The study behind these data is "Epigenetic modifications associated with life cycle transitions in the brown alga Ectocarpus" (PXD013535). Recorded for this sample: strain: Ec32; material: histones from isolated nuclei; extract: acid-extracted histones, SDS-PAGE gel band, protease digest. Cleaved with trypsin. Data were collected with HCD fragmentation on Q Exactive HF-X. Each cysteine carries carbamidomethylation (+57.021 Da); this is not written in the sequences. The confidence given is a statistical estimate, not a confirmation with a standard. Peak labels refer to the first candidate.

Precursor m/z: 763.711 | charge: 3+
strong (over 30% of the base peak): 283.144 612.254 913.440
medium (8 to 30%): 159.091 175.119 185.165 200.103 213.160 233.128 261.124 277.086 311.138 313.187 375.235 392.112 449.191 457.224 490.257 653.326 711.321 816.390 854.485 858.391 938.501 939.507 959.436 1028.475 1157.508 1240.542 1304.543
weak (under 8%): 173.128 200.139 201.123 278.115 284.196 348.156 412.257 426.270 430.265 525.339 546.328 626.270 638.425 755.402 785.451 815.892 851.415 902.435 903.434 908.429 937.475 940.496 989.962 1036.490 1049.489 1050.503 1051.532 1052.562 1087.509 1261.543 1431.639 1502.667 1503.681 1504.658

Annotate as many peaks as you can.
- 175.119: y1
- 375.235: y3
- 490.257: y4
- 653.326: y5
- 816.390: y6
- 913.440: y7
- 457.224: y7^2
- 1028.475: y8
- 1157.508: y9
- 1304.543: y10
- 1504.658: y12
- 213.160: b2
- 284.196: b3
- 412.257: b4
- 525.339: b5
- 638.425: b6
- 785.451: b7
- 1240.542: y10-64
- 854.485: b8-18
- 185.165: a2
- 173.128: int(SI-28)
- 200.103: int(AQ)
- 201.123: int(SI)
- 261.124: int(LM[Oxidation])
- 277.086: int(M[Oxidation]E)
- 313.187: int(LAQ)
- 348.156: int(LM[Oxidation]S)
- 392.112: int(M[Oxidation]ED)
- 426.270: int(LAQL)

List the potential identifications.
VLAQLLM[Oxidation]SIM[Oxidation]EDPYYDSLR
Probability correct: 99%

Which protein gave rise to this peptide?
Insulysin (Esi_0007_0230, D8LRX2), residues 610 to 628.

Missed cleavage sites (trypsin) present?
There are none.

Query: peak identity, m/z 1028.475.
For m/z 1028.475, the assignment is y8: the last 8 residues (DPYYDSLR), charge 1+.

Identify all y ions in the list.
y1, y3, y4, y5, y6, y7, y8, y9, y10 and y12.